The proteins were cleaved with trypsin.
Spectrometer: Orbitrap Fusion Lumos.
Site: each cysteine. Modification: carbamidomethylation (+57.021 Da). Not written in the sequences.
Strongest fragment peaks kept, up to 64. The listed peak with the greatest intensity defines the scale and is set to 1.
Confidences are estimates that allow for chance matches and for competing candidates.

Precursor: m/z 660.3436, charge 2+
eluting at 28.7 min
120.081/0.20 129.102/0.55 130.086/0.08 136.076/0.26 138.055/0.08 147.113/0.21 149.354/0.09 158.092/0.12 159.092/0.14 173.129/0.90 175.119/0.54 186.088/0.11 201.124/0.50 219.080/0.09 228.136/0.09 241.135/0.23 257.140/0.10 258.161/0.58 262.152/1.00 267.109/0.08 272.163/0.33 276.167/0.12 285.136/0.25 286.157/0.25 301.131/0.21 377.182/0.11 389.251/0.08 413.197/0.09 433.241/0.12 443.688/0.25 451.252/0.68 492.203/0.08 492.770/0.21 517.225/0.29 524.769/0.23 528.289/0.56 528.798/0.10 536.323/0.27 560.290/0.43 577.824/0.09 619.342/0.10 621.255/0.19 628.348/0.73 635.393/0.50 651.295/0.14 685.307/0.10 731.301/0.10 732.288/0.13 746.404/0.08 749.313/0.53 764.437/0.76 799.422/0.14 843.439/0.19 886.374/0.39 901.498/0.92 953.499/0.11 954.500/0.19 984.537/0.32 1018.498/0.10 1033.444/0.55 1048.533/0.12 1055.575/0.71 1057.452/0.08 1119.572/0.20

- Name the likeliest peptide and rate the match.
  - TVAM(ox)HEVFLTR (near certain, 99%)

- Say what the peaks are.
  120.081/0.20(imm F) 129.102/0.55(none) 130.086/0.08(none) 136.076/0.26(none) 138.055/0.08(none) 147.113/0.21(none) 149.354/0.09(none) 158.092/0.12(y1-NH3+) 159.092/0.14(none) 173.129/0.90(a2+) 175.119/0.54(y1+) 186.088/0.11(none) 201.124/0.50(b2+) 219.080/0.09(none) 228.136/0.09(none) 241.135/0.23(none) 257.140/0.10(none) 258.161/0.58(y2-H2O+) 262.152/1.00(none) 267.109/0.08(none) 272.163/0.33(b3+) 276.167/0.12(y2+) 285.136/0.25(none) 286.157/0.25(none) 301.131/0.21(none) 377.182/0.11(none) 389.251/0.08(y3+) 413.197/0.09(none) 433.241/0.12(none) 443.688/0.25(none) 451.252/0.68(y7++) 492.203/0.08(none) 492.770/0.21(y8-CH4SO++) 517.225/0.29(none) 524.769/0.23(y8++) 528.289/0.56(y9-CH4SO++) 528.798/0.10(none) 536.323/0.27(y4+) 560.290/0.43(y9++) 577.824/0.09(none) 619.342/0.10(none) 621.255/0.19(none) 628.348/0.73(precursor-CH4SO++) 635.393/0.50(y5+) 651.295/0.14(none) 685.307/0.10(b6+) 731.301/0.10(none) 732.288/0.13(none) 746.404/0.08(none) 749.313/0.53(none) 764.437/0.76(y6+) 799.422/0.14(none) 843.439/0.19(none) 886.374/0.39(none) 901.498/0.92(y7+) 953.499/0.11(none) 954.500/0.19(none) 984.537/0.32(y8-CH4SO+) 1018.498/0.10(none) 1033.444/0.55(none) 1048.533/0.12(y8+) 1055.575/0.71(y9-CH4SO+) 1057.452/0.08(none) 1119.572/0.20(y9+)

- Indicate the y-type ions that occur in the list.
  y1, y2, y3, y4, y5, y6, y7, y8 and y9.

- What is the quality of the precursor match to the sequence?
  m/z (calc) = 660.3425; error = +1.7 ppm.

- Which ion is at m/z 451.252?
  The ion y7++ accounts for m/z 451.252: the last 7 residues (HEVFLTR), charge 2+.

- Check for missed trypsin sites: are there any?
  The peptide contains none.